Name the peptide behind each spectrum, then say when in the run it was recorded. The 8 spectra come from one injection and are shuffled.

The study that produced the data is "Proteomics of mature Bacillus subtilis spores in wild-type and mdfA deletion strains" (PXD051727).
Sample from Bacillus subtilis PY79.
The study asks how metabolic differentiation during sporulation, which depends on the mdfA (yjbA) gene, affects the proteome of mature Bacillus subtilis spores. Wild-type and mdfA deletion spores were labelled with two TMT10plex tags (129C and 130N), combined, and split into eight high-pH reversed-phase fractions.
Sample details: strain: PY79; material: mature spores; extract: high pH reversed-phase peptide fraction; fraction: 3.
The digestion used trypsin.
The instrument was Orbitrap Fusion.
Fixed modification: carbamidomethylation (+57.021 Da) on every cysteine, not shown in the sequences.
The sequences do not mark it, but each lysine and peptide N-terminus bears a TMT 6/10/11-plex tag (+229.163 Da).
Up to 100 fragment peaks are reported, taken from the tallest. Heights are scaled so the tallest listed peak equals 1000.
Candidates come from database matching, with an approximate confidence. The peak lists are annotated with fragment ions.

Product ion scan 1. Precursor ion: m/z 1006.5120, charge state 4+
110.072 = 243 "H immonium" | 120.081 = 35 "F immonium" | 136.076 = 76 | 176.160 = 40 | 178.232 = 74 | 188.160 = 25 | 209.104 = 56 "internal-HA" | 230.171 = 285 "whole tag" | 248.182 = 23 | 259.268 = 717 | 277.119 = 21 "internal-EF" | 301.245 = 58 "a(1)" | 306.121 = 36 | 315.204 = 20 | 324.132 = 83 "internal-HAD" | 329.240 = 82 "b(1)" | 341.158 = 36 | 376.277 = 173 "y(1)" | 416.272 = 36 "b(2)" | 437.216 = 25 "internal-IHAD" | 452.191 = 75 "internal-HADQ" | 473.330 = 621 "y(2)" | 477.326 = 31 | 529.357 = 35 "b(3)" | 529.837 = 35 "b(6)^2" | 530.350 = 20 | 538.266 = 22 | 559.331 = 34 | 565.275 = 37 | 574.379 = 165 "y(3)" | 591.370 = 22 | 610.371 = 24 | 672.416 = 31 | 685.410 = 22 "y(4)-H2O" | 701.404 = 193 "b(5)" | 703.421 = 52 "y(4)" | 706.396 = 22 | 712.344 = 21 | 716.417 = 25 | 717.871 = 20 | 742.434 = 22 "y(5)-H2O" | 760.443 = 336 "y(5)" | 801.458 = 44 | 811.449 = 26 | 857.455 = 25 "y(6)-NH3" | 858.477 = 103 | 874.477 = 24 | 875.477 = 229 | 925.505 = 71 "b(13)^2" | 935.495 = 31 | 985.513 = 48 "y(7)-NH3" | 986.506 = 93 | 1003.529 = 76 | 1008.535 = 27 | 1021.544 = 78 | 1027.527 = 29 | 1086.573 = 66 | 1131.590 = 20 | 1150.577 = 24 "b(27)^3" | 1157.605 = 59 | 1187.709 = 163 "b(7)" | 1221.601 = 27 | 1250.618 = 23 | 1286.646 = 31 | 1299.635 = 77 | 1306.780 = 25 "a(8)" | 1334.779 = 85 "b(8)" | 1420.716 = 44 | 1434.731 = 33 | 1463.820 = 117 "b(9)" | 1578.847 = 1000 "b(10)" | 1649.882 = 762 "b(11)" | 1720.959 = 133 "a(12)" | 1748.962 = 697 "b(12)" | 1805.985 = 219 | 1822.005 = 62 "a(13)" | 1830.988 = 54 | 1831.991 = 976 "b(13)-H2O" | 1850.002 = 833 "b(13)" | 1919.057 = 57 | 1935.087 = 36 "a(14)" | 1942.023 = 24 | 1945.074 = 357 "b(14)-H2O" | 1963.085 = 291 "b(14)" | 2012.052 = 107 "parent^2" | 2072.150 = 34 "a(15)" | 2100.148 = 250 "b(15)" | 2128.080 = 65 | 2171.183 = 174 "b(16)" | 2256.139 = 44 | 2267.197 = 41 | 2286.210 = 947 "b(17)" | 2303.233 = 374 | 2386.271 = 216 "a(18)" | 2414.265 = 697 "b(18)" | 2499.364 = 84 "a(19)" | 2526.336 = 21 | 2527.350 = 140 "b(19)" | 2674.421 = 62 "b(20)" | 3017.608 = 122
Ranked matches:
1. VSLGDKEFEDAVTIHADQIFEAM[Oxidation]QNGETPK (90%)
RT (min): 92.7

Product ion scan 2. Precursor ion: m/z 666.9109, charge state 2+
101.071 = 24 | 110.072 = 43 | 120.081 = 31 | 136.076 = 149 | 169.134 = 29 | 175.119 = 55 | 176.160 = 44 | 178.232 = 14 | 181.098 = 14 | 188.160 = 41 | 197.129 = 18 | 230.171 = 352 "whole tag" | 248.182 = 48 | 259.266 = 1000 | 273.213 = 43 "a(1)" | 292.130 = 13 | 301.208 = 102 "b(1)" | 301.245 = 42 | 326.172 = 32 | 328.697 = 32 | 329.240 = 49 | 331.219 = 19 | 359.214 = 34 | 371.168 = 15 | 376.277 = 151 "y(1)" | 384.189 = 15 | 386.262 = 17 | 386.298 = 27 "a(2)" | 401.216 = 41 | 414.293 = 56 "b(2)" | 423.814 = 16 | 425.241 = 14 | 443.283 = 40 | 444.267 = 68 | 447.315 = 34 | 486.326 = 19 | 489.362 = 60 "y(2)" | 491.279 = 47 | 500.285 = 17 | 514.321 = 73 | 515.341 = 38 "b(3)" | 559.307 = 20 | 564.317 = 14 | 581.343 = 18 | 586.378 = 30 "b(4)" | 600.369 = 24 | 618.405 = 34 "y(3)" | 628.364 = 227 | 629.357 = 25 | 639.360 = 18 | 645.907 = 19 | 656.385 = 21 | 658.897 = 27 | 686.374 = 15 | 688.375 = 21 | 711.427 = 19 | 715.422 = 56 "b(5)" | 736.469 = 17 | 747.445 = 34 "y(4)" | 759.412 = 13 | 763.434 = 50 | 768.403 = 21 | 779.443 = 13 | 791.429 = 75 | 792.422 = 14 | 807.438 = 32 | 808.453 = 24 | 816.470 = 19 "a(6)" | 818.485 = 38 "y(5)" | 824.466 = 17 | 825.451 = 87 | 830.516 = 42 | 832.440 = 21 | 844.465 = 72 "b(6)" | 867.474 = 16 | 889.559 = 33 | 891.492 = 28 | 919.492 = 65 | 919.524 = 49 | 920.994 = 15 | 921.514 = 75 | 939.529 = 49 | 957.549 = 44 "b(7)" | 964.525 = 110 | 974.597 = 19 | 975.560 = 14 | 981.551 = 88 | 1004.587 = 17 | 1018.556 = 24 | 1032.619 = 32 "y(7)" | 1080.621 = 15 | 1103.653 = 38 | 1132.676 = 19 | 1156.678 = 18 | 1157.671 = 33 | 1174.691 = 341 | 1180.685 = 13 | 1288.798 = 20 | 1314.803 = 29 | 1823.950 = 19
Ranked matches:
1. AITAEELK (99%)
Likely co-fragmented peptide: VGGANYQVPVEVRPER (3+), giving y(1) (175.119) | b(2) (386.262) | y(3) (401.216) | b(3) (443.283) | b(4) (514.321) | b(5) (628.364) | y(5) (656.385) | b(6) (791.429) | b(7) (919.492) | y(8) (981.551) | b(8) (1018.556) | y(9) (1080.621)
RT (min): 49.8

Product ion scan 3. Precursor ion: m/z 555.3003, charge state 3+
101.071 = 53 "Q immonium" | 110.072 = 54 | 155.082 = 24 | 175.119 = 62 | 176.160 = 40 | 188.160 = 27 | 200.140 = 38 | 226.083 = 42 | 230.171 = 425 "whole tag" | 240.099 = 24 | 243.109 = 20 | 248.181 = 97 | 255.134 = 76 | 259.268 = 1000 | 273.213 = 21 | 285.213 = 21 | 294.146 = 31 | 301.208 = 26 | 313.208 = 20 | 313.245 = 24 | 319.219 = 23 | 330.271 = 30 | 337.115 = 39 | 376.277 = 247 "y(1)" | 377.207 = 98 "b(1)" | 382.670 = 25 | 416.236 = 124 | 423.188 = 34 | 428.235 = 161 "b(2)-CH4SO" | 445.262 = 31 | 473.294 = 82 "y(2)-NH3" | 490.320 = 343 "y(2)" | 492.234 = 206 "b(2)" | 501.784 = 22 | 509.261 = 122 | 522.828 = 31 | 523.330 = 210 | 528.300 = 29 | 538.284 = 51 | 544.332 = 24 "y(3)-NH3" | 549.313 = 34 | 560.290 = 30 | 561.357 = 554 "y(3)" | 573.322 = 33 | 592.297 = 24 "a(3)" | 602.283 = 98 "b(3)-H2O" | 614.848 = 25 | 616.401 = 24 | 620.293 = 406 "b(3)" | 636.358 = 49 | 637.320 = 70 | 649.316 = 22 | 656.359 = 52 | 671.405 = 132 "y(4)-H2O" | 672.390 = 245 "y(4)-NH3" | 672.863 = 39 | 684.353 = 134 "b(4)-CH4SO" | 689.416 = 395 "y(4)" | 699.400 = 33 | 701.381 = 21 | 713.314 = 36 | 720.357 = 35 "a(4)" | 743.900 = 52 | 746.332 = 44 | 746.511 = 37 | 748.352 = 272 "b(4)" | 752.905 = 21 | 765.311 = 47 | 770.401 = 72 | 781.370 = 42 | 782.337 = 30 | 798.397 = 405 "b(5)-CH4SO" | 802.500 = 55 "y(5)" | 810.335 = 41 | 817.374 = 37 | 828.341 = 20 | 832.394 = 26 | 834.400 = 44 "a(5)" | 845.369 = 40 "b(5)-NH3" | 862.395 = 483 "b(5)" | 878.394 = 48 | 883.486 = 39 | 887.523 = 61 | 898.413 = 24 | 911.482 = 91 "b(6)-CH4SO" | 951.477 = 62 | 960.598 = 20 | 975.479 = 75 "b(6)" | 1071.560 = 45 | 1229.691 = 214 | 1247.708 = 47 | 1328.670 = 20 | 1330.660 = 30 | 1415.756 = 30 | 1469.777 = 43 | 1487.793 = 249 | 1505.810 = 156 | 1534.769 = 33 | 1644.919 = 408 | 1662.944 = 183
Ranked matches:
1. M[Oxidation]DQQNIQANK (99%)
RT (min): 23.0

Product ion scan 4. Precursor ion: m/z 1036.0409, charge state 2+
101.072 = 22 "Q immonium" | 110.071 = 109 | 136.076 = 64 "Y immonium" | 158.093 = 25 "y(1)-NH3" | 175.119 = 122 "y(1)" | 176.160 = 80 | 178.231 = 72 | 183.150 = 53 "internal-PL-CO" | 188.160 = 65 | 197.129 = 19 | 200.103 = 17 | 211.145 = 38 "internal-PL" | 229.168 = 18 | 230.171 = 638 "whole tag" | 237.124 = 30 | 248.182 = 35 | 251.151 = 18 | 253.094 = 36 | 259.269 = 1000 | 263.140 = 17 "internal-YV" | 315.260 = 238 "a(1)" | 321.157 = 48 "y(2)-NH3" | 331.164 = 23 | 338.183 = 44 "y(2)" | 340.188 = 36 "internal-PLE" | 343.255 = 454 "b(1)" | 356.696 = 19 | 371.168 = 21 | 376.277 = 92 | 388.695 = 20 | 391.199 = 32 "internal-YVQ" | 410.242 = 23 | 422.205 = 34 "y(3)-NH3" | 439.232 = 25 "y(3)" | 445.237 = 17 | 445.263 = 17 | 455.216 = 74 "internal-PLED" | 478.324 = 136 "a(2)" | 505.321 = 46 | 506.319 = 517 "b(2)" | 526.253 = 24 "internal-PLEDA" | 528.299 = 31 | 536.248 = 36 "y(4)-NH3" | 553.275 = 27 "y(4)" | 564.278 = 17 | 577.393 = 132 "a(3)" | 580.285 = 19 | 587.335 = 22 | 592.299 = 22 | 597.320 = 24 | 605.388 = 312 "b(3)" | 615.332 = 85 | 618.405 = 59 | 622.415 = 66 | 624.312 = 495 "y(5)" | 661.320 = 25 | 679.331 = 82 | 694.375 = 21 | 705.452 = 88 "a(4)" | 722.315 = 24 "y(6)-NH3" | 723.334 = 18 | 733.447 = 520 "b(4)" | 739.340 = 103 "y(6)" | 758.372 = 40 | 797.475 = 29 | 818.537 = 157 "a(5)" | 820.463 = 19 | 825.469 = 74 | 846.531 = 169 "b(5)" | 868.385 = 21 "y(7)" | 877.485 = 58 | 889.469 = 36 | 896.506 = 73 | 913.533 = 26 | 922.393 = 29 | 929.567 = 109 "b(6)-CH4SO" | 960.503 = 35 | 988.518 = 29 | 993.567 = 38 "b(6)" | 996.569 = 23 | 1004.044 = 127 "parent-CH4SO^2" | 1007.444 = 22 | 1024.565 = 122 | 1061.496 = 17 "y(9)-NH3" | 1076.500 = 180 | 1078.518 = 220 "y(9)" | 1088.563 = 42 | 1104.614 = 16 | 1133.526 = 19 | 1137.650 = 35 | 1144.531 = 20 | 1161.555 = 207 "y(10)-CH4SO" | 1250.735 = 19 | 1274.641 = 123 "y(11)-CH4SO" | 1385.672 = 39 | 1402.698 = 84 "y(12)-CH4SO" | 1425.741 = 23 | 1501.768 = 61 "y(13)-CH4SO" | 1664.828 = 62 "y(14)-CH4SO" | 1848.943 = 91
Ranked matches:
1. LYVQIM[Oxidation]PLEDANTYR (99%)
RT (min): 86.1

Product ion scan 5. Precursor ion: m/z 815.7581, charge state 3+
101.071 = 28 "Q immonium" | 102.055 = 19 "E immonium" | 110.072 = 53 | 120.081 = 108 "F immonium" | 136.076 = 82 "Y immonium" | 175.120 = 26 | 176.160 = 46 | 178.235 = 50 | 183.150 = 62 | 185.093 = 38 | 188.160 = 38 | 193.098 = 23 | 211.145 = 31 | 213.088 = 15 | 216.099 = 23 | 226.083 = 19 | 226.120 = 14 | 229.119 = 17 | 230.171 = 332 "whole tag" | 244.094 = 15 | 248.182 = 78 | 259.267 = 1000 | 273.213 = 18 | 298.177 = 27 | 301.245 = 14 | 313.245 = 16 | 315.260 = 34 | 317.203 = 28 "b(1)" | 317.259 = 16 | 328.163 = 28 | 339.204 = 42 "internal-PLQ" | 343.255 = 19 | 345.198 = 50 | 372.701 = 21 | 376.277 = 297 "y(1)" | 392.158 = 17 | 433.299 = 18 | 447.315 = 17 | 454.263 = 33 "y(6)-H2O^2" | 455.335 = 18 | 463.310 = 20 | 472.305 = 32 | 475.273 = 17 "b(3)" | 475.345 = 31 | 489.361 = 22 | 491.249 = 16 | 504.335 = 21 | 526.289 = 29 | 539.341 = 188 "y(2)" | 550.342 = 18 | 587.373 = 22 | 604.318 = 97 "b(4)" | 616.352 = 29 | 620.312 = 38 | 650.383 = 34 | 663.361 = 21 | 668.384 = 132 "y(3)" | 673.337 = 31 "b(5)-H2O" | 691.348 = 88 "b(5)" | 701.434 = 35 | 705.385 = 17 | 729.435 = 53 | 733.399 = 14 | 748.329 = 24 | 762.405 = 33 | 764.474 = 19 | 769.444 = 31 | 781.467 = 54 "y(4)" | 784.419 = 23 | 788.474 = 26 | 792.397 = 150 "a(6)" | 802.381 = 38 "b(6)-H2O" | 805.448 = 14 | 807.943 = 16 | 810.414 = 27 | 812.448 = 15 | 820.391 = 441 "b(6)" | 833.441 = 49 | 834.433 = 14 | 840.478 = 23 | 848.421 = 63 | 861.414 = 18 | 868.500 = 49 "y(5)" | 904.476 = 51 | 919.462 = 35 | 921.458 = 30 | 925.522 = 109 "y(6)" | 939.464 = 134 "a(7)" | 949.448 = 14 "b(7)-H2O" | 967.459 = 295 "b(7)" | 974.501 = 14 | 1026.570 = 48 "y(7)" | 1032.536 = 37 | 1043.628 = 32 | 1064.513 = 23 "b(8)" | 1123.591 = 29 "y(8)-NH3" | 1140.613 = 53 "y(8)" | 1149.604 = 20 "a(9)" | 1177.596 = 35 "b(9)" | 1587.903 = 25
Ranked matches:
1. SGTESEFPLQNTGSLEYK (99%)
RT (min): 72.5

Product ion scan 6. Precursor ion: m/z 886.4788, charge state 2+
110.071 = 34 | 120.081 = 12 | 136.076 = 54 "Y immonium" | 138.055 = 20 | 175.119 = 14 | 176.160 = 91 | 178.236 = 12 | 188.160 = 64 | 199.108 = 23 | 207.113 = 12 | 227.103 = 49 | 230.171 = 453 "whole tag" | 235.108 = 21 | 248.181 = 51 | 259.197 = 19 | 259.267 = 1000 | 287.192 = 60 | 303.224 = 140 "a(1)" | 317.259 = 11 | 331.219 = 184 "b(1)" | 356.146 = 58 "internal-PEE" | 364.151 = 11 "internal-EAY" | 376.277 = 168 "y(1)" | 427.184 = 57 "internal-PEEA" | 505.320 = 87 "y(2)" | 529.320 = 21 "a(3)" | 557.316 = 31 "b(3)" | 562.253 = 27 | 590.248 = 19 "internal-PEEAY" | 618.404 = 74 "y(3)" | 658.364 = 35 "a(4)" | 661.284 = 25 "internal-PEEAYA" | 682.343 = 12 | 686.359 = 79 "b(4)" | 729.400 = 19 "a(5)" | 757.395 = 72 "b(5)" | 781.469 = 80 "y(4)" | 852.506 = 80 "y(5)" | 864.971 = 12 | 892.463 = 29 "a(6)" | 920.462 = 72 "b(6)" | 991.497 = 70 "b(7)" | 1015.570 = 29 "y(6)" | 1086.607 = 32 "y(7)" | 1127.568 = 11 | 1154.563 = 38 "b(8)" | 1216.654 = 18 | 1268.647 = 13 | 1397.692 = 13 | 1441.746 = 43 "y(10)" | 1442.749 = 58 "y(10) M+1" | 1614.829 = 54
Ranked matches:
1. TPEEAYAYLEK (99%)
RT (min): 71.7

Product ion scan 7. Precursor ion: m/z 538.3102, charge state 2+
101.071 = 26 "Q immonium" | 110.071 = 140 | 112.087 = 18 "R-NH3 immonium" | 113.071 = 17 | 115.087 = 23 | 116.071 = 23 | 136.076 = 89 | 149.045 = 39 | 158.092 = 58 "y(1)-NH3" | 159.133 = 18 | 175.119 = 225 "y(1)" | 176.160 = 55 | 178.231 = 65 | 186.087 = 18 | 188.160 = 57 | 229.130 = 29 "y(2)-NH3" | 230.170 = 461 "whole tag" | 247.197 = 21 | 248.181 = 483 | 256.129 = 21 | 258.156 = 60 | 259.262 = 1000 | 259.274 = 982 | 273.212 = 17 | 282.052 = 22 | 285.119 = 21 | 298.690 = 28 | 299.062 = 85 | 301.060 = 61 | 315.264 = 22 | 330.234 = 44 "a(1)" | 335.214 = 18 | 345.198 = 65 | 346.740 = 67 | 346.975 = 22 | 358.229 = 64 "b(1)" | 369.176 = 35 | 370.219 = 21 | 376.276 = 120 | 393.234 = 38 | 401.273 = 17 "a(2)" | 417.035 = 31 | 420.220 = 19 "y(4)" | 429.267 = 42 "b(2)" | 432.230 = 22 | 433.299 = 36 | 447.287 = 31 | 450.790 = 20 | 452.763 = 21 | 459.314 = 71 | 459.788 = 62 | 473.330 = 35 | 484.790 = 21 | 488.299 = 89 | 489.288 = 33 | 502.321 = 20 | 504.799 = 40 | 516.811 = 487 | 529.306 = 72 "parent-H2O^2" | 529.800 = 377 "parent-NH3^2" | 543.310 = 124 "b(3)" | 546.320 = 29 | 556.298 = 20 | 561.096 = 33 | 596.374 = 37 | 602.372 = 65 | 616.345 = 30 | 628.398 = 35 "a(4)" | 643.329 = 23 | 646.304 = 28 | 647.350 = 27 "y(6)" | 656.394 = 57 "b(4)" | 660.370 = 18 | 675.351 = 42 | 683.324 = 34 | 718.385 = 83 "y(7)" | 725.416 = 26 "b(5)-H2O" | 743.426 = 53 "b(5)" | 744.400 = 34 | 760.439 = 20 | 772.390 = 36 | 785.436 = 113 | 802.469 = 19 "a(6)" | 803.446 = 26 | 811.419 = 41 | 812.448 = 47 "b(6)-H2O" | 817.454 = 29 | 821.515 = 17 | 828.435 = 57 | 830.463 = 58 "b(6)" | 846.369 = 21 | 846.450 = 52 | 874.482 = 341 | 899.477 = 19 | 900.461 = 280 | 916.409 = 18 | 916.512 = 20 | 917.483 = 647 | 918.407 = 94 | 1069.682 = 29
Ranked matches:
1. QANLSSAR (90%)
RT (min): 16.7

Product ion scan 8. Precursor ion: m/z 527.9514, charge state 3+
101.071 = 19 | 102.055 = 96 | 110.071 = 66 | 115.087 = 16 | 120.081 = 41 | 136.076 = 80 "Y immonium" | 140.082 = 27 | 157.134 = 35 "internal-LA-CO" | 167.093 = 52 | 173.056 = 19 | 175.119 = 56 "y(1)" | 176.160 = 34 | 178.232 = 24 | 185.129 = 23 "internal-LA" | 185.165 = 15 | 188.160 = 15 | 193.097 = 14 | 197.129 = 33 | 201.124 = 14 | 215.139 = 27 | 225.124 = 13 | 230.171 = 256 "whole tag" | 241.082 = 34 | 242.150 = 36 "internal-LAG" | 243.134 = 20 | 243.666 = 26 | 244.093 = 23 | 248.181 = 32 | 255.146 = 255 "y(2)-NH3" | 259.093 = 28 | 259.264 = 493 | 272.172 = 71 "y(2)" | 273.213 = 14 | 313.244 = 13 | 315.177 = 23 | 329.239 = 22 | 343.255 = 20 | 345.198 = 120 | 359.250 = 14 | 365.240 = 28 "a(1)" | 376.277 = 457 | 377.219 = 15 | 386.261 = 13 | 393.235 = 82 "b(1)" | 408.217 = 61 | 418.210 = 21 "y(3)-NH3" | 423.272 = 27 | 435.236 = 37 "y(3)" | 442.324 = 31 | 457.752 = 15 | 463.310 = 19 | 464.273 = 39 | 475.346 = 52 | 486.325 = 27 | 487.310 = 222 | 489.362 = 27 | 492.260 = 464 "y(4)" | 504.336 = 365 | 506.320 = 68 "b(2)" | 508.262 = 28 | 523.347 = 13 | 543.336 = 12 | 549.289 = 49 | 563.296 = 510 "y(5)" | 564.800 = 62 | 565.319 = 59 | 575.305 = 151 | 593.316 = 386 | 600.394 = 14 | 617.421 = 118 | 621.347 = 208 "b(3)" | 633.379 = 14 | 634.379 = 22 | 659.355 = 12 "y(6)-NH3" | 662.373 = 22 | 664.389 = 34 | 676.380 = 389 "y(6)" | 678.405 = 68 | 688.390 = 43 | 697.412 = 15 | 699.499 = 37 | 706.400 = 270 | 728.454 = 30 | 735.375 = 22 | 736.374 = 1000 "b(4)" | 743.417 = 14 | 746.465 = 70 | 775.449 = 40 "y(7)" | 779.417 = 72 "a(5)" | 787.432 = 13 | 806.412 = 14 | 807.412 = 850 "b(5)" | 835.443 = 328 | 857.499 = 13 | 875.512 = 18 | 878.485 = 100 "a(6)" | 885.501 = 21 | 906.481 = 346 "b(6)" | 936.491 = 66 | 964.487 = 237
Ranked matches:
1. YLDDAVLAGYPR (90%)
RT (min): 78.4